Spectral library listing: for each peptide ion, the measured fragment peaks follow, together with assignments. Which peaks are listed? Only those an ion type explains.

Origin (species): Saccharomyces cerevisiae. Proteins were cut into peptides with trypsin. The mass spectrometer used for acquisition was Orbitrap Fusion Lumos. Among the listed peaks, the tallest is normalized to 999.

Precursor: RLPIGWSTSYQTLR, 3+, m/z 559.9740
159.09 453 imm(W)
175.12 165 y1
189.09 98 int(ST)
244.11 101 int(GW)
270.19 153 b2
292.13 107 int(YQ)
362.22 88 b6^2+
389.25 192 y3
452.33 115 a4
480.33 282 b4
517.31 456 y4
537.35 999 b5
680.37 657 y5
695.44 229 a6
723.43 518 b6
767.40 774 y6
782.47 84 a7
792.45 162 b7-H2O
810.46 263 b7
868.45 509 y7
911.51 76 b8
955.48 455 y8
998.54 86 b9
Probability: 99%

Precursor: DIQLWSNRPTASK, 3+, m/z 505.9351
159.09 82 imm(W)
201.12 999 a2
214.16 112 int(IQ-CO)
229.12 132 b2
234.14 65 y2
242.15 75 int(IQ)
357.18 132 b3
430.73 193 y8^2+
503.28 62 y5
523.77 470 y9^2+
580.31 463 y10^2+
635.34 273 y11-H2O^2+
635.83 559 y11-NH3^2+
644.34 459 y11^2+
773.43 59 y7
860.46 287 y8
1046.54 293 y9
Probability: 99%